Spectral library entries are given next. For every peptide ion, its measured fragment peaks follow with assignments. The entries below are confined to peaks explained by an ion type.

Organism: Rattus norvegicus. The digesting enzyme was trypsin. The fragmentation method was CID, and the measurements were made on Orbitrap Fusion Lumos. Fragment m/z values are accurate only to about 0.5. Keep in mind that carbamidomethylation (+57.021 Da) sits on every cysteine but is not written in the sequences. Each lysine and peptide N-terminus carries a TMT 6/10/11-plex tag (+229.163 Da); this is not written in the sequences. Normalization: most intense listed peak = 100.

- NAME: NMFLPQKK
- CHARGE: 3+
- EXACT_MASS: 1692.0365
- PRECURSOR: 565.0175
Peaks
1) (376.31 25%) (y1)
2) (475.23 19%) (b2)
3) (479.77 100%) (y4++)
4) (536.34 29%) (y5++)
5) (558.98 80%) (prec-H2O+++)
6) (610.02 28%) (y6++)
7) (622.32 34%) (b3)
8) (659.57 27%) (b7++)
9) (675.29 26%) (y7++)
10) (735.39 38%) (b4)
11) (958.57 25%) (y4)
Conf.: 0.99

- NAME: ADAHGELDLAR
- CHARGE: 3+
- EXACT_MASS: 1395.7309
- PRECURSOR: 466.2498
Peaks
1) (158.08 4%) (y1-NH3)
2) (175.14 3%) (y1)
3) (312.66 19%) (b4++)
4) (341.26 12%) (b5++)
5) (359.17 20%) (y3)
6) (405.78 32%) (b6++)
7) (416.20 87%) (b2)
8) (417.22 7%) (b2 M+1)
9) (455.65 8%) (y8++)
10) (460.25 42%) (prec-H2O+++)
11) (482.32 5%) (y9-H2O++)
12) (487.23 24%) (b3)
13) (488.24 3%) (b3 M+1)
14) (491.33 100%) (y9++)
15) (519.85 27%) (b8++)
16) (576.34 5%) (b9++)
17) (587.28 16%) (y5)
18) (588.19 4%) (y5 M+1)
19) (611.95 3%) (b10++)
20) (624.27 4%) (b4)
21) (716.37 9%) (y6)
22) (773.36 50%) (y7)
23) (774.40 9%) (y7 M+1)
Conf.: 0.99

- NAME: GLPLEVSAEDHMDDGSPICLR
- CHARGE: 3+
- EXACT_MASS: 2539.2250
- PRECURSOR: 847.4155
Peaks
1) (400.25 13%) (b2)
2) (448.24 13%) (y3)
3) (651.01 46%) (y11++)
4) (658.35 42%) (y5)
5) (689.35 46%) (b11++)
6) (708.48 11%) (y12++)
7) (739.49 34%) (b5)
8) (740.52 13%) (b5 M+1)
9) (755.05 25%) (b12++)
10) (802.42 80%) (y7)
11) (803.43 32%) (y7 M+1)
12) (812.35 27%) (b13++)
13) (838.55 23%) (b6)
14) (841.55 14%) (prec-H2O+++)
15) (870.13 100%) (b14++)
16) (898.59 14%) (b15++)
17) (900.34 15%) (y8-NH3)
18) (901.29 17%) (y16++)
19) (917.43 31%) (y8)
20) (941.89 18%) (b16++)
21) (1032.49 65%) (y9)
22) (1033.51 23%) (y9 M+1)
23) (1047.23 18%) (b18++)
24) (1071.27 23%) (y19++)
25) (1125.65 27%) (b9)
26) (1126.73 13%) (b9 M+1)
27) (1163.52 52%) (y10)
28) (1164.48 20%) (y10 M+1)
29) (1240.71 54%) (b10)
30) (1241.73 32%) (b10 M+1)
Conf.: 0.99

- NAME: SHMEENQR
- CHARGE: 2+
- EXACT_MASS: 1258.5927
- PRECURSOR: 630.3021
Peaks
1) (317.33 4%) (b1)
2) (417.23 15%) (y3)
3) (454.26 6%) (b2)
4) (479.24 5%) (b6++)
5) (543.22 7%) (b7++)
6) (546.25 18%) (y4)
7) (585.30 7%) (b3)
8) (621.40 100%) (prec-H2O++)
9) (675.30 5%) (y5)
10) (714.32 21%) (b4)
11) (806.33 8%) (y6)
12) (843.36 14%) (b5)
13) (943.41 14%) (y7)
14) (957.44 7%) (b6)
15) (1085.48 10%) (b7)
Conf.: 0.99